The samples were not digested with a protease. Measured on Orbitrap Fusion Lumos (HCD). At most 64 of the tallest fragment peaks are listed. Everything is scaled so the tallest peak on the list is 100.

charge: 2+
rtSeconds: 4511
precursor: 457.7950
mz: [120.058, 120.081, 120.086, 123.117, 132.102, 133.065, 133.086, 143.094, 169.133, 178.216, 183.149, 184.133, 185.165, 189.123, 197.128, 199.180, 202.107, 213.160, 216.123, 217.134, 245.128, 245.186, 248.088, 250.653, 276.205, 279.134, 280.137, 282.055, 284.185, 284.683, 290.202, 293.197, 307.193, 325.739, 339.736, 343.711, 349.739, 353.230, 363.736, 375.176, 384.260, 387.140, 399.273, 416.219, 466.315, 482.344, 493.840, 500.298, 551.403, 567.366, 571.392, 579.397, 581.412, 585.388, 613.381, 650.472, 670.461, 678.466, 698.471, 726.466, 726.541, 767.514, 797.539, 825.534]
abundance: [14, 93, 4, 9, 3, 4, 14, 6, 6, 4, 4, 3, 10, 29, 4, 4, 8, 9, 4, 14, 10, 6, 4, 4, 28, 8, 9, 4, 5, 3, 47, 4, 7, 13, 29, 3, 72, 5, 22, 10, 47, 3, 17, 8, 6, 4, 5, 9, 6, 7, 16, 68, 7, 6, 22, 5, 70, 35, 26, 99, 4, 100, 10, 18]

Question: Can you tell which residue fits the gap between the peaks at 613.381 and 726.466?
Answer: The spacing comes out at 113.085. That corresponds to leucine or isoleucine (L/I), residue mass 113.084.

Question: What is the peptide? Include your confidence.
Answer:
#1 FPVRLLVA (99%)

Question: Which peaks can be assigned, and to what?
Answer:
* 767.514 = y7
* 726.466 = b6
* 120.081 = imm F
* 670.461 = y6
* 579.397 = int(PVRLL)
* 384.260 = y7^2
* 678.466 = int(PVRLLV)
* 189.123 = y2
* 698.471 = a6
* 363.736 = b6^2
* 613.381 = b5
* 825.534 = b7
* 571.392 = y5
* 217.134 = a2
* 245.128 = b2
* 185.165 = int(LV-CO)
* 797.539 = a7
* 213.160 = int(LV)
* 500.298 = b4
* 307.193 = b5^2
* 169.133 = int(PV-CO)
* 585.388 = a5
* 466.315 = int(PVRL)
* 353.230 = int(PVR)
* 250.653 = b4^2
* 482.344 = int(VRLL)
* 197.128 = int(PV)

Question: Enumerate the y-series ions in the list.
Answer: y2, y5, y6 and y7.

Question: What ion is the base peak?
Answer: The peak at m/z 767.514 is y7: the last 7 residues (PVRLLVA), charge 1+.

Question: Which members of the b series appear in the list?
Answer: b2, b4, b5, b6 and b7.